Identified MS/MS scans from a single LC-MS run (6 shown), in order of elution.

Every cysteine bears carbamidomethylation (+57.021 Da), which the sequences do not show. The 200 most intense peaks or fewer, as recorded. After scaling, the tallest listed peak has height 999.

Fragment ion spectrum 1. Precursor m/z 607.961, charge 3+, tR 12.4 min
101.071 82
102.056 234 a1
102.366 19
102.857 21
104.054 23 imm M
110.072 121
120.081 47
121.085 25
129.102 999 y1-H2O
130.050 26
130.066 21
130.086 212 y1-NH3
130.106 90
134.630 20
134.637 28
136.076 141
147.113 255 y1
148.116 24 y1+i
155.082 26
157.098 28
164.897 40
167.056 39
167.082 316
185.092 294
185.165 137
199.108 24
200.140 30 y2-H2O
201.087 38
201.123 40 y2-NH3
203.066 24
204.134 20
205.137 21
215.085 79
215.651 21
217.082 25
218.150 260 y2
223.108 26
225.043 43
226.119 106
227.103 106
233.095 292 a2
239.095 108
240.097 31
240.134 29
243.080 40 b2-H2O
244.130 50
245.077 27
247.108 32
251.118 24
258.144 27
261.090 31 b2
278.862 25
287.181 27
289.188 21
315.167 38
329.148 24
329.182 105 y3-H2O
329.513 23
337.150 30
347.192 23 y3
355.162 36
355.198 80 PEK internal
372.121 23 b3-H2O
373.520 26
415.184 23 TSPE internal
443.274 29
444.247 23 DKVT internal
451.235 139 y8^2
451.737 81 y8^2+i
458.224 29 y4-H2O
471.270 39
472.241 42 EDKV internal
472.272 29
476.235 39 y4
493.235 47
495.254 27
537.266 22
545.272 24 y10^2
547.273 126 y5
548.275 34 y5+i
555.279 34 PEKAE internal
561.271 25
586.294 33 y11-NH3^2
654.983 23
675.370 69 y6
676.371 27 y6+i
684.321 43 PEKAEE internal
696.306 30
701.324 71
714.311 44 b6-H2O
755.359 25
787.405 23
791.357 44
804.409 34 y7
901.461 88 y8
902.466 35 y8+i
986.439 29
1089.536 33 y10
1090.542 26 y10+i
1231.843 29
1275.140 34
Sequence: EMEDKVTSPEKAEEAK picked at isotope +1 99%
Formula: C75H125N19O31S; Explained intensity: 54%; Bond coverage: 10 of 15; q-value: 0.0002

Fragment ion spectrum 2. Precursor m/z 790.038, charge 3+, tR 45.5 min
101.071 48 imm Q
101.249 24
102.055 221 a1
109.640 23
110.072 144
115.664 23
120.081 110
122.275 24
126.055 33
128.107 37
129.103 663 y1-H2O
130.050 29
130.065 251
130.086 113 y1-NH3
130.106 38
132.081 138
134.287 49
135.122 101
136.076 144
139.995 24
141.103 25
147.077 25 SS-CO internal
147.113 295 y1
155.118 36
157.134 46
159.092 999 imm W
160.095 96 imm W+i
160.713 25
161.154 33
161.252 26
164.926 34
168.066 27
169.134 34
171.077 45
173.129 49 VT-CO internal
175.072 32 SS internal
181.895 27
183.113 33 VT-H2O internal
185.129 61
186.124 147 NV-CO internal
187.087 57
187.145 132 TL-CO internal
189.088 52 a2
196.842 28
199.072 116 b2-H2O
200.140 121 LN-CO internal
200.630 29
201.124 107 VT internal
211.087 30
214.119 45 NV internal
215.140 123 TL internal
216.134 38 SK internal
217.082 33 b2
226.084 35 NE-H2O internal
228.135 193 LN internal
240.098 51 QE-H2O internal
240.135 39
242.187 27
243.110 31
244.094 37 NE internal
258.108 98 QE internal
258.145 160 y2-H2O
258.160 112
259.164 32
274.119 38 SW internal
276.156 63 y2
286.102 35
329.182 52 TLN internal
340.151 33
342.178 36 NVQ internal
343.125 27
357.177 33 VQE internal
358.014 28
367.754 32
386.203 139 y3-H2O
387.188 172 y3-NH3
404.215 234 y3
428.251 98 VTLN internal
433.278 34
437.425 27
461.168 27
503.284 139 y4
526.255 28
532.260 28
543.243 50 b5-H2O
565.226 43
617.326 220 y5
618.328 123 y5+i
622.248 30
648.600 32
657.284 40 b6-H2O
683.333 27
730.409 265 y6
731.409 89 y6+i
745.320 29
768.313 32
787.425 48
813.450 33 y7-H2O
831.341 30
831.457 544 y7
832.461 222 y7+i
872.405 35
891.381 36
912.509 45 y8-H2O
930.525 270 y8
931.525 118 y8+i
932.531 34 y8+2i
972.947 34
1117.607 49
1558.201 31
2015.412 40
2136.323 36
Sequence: ESKTDNESSEGSWVTLNVQEK picked at isotope +1 99%
Formula: C98H155N27O41; Explained intensity: 72%; Bond coverage: 9 of 20; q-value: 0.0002

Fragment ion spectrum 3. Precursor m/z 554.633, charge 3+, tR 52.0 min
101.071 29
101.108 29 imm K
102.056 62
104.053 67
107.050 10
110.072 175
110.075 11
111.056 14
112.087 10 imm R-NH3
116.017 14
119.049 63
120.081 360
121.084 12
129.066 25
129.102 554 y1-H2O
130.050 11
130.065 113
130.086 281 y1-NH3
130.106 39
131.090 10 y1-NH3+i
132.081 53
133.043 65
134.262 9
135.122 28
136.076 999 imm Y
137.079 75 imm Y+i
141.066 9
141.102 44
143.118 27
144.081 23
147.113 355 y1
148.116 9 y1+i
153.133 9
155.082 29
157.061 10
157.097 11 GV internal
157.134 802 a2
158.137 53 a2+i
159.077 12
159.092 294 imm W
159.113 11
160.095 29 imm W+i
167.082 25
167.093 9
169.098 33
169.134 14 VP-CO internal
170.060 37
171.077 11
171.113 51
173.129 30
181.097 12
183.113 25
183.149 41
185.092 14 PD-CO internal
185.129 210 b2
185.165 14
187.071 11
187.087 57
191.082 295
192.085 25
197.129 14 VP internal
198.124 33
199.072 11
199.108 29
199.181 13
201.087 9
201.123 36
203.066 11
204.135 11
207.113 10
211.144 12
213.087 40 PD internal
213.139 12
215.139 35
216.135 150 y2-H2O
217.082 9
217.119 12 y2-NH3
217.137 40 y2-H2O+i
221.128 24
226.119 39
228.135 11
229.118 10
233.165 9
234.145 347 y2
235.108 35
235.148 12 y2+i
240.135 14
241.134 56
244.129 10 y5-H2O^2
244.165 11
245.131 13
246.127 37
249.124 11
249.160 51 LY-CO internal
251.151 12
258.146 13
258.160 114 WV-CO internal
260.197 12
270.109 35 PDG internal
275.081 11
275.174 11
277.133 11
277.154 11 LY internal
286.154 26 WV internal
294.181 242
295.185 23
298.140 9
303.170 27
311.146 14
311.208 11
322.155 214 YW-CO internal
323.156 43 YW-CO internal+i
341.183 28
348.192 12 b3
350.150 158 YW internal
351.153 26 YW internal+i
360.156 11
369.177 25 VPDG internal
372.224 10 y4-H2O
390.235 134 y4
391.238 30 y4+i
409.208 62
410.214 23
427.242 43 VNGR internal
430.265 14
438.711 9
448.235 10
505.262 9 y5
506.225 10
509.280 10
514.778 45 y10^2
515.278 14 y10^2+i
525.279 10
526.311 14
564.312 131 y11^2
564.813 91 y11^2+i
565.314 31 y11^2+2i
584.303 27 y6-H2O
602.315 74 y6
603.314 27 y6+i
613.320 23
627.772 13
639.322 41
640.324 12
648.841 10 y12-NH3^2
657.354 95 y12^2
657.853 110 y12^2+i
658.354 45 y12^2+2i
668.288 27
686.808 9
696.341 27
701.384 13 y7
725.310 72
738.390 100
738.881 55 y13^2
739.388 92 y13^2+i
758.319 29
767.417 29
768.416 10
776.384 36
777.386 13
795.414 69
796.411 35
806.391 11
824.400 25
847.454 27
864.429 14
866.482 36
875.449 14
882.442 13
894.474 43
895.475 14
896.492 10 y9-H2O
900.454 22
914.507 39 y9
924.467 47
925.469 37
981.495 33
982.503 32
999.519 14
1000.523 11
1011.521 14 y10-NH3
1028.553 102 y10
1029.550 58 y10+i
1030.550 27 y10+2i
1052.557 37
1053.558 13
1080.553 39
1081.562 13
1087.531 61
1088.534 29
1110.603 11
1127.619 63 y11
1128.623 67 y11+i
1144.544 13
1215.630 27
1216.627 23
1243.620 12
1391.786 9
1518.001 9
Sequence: ALYWVNGRVPDGVSK picked at isotope +1 99%
Formula: C76H117N21O21; Explained intensity: 60%; Bond coverage: 11 of 14; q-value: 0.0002

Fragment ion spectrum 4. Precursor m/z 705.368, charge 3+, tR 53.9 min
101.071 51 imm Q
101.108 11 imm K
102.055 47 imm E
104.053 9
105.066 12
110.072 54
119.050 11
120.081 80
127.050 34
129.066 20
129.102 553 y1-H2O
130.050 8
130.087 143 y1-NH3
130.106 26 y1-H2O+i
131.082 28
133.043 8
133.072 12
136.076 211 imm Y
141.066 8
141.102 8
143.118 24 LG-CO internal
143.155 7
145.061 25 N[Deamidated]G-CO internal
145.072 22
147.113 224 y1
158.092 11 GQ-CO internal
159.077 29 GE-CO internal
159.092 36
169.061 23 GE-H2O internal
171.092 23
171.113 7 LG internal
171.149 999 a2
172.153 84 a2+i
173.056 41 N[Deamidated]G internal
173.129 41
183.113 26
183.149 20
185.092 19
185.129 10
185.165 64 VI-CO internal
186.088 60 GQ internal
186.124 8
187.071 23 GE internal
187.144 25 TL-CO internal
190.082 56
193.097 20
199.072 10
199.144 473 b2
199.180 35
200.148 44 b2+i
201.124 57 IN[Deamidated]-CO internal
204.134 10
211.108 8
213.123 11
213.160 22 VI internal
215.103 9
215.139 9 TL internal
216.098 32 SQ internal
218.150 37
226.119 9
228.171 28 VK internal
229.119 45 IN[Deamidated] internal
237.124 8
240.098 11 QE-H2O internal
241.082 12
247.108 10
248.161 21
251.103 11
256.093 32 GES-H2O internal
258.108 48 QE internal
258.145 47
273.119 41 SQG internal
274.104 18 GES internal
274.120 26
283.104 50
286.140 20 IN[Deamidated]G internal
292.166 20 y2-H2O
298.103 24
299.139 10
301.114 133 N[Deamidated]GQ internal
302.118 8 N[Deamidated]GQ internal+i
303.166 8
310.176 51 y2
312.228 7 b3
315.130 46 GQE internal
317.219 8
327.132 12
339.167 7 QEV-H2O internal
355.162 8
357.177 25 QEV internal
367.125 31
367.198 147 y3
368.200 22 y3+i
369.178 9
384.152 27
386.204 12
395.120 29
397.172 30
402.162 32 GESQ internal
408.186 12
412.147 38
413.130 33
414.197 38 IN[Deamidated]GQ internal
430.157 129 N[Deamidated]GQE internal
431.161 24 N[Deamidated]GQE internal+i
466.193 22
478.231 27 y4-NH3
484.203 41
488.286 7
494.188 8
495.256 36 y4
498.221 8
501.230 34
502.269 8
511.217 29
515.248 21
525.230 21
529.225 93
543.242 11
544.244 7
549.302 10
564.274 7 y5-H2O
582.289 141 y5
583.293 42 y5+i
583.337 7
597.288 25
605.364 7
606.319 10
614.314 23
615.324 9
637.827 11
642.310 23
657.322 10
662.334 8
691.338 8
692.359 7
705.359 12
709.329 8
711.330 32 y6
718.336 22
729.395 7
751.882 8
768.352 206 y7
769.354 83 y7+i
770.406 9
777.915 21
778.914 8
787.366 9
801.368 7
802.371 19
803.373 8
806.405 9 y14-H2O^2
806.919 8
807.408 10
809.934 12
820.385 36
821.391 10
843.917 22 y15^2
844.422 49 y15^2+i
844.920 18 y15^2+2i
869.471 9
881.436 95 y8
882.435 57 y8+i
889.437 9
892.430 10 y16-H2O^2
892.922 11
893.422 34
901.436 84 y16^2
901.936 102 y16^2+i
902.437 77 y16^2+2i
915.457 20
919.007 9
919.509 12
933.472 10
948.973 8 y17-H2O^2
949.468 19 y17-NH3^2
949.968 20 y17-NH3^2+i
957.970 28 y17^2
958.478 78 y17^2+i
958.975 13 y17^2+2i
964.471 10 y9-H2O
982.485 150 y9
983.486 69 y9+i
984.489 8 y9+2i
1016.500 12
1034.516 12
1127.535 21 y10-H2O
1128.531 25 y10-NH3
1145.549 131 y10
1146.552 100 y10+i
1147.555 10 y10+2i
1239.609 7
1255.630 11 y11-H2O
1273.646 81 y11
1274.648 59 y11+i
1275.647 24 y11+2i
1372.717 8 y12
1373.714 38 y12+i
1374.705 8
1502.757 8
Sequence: VVIN[Deamidated]GQEVKYTLGESQGYK picked at isotope +1 85%
Formula: C94H149N23O32; Explained intensity: 75%; Bond coverage: 15 of 18

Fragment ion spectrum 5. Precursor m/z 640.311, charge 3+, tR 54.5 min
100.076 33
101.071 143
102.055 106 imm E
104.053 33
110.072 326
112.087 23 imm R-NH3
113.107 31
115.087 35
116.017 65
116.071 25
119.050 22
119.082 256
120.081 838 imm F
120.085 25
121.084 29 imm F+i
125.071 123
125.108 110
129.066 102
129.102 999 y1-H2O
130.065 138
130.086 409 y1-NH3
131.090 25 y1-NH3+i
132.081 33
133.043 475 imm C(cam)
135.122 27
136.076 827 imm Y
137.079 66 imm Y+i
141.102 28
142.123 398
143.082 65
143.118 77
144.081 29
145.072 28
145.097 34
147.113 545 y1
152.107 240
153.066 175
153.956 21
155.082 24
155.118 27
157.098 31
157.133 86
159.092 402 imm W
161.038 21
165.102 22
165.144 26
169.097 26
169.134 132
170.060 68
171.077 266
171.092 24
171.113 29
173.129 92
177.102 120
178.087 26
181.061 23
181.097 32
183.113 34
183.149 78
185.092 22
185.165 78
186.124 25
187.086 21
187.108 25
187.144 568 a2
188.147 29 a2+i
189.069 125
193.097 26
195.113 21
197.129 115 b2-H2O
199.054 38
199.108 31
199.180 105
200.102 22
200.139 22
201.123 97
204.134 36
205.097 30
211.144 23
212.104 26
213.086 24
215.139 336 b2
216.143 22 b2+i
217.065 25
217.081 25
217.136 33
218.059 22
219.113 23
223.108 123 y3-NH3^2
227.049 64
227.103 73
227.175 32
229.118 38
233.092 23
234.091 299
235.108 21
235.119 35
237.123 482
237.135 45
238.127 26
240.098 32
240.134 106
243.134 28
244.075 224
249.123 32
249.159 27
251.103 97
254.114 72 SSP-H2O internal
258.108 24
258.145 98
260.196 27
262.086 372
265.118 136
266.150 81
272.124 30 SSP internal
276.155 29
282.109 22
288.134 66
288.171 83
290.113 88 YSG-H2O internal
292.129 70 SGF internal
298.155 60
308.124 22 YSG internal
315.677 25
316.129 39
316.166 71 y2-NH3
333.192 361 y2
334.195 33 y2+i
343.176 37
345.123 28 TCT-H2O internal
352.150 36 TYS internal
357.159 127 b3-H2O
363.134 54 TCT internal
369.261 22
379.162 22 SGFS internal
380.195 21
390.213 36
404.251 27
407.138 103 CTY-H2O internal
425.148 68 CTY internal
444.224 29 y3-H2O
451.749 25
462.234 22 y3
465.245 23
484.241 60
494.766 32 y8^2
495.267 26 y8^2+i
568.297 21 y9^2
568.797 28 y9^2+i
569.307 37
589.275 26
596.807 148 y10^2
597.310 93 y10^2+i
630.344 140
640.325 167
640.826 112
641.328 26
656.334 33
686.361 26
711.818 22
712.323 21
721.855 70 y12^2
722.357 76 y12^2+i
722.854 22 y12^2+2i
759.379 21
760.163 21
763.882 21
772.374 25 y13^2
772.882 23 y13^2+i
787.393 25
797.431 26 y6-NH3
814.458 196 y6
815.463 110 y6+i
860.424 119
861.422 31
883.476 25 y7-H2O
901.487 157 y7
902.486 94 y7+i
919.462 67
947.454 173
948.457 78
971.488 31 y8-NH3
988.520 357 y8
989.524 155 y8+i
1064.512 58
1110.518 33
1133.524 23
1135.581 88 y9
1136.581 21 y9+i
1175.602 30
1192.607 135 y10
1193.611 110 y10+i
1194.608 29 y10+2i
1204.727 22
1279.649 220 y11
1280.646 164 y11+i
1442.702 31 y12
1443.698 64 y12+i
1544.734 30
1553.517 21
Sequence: LTCTYSGFSSPRVEWK picked at isotope +1 99%
Formula: C86H128N22O26S; Explained intensity: 52%; Bond coverage: 12 of 15; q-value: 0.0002

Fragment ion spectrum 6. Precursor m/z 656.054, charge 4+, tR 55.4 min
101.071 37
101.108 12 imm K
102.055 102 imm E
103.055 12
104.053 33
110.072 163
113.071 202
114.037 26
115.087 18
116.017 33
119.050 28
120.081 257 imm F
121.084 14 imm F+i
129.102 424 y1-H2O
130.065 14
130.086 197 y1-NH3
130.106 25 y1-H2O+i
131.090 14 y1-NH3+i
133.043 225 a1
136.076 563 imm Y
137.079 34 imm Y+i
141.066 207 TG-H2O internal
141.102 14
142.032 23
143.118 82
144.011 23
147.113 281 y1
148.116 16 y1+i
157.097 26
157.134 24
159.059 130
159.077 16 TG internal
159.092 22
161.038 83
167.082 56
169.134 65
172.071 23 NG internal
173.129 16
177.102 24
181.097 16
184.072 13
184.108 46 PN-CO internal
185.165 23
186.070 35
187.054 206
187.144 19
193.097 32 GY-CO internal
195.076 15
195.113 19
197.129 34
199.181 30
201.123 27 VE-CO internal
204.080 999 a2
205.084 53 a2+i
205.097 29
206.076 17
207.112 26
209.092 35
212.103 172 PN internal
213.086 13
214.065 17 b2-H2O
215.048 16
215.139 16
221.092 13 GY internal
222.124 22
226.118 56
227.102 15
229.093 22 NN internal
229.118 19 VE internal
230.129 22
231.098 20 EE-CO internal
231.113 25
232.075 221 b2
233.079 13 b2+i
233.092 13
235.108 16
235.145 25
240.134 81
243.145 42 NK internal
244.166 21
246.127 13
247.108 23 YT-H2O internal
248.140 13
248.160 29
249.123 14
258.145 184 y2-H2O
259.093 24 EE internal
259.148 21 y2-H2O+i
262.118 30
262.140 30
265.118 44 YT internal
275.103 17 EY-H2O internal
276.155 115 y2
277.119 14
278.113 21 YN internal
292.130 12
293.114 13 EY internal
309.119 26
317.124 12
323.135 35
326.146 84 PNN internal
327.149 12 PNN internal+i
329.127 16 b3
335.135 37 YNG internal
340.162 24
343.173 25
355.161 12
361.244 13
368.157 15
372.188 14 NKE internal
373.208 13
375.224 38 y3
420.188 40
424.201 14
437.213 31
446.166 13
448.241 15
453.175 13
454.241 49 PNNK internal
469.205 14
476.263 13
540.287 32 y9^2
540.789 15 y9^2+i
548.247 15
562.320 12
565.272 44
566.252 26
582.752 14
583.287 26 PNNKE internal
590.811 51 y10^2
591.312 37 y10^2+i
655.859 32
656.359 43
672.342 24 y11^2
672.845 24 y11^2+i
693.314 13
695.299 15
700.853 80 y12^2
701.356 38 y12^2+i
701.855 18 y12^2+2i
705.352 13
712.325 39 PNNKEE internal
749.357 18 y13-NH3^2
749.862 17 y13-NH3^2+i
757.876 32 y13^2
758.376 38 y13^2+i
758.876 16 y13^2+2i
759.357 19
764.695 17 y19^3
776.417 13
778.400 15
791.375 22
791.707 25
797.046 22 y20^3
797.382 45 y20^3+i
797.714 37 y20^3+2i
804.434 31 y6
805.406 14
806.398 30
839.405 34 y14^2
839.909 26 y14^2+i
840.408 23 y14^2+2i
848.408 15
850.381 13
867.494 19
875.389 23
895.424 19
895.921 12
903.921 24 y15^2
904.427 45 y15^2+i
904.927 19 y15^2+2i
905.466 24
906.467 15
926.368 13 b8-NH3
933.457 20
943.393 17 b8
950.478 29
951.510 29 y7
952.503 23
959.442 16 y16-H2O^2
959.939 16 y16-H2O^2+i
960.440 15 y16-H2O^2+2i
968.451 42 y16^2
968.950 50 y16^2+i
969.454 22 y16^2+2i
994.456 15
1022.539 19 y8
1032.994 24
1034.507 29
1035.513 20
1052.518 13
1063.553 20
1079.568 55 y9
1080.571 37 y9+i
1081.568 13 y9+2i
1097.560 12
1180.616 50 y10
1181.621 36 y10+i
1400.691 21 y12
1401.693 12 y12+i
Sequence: CAPNNKEEYNGYTGAFRCLVEK picked at isotope +1 95%
Formula: C112H170N32O37S2; Explained intensity: 66%; Bond coverage: 16 of 21; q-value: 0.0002

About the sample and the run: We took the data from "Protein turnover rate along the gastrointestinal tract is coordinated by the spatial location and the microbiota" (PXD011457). The sample material stems from Mus musculus. Conditions of this sample: fraction: SAX fraction pH 3. Peptides were produced with trypsin as the protease. Peptides were fragmented with HCD.